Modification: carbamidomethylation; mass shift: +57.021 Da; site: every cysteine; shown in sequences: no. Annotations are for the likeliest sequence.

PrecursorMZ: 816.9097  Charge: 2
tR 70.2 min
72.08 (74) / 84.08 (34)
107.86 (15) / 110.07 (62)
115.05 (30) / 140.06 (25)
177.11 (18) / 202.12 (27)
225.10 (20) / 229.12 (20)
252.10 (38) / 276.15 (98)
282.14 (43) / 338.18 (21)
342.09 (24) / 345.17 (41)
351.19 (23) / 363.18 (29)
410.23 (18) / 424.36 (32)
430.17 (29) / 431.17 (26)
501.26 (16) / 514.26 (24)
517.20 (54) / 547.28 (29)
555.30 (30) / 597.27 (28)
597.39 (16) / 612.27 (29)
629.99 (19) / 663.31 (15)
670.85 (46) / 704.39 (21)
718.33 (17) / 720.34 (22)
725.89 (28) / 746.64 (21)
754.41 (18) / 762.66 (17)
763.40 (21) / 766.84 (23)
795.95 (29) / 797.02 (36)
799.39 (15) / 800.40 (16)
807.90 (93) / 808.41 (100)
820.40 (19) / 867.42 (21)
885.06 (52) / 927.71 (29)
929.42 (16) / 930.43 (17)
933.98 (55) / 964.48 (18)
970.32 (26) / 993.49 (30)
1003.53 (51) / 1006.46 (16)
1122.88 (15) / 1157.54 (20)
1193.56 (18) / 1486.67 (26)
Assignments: immonium H at 110.07 | y2 at 276.15 | int HSL at 338.18 | y3-H2O at 345.17 | y3 at 363.18 | b3 at 430.17 | b4 at 517.20 | b5-H2O at 612.27 | y12++ at 670.85 | y6 at 704.39 | b7 at 800.40 | precursor-H2O++ at 807.90 | precursor-NH3++ at 808.41 | b8 at 929.42 | b8 isotope at 930.43 | y9 at 1003.53 | b10 at 1157.54
Assignment: YT(fo)HSLGLELDLSEK, probability 0.40; or (fo)-YTHSLGLELDLSEK, probability 0.35
Precursor neutral mass: 1631.805 Da

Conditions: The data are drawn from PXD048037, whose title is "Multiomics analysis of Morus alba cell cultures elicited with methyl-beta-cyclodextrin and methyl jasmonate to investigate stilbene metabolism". Organism of origin: Morus alba. Conditions of this sample: material: suspension culture cells; extract: total protein, phenol extraction, tryptic digest. Digestion was done with trypsin. Measured on 6550 iFunnel Q-TOF LC/MS (CID).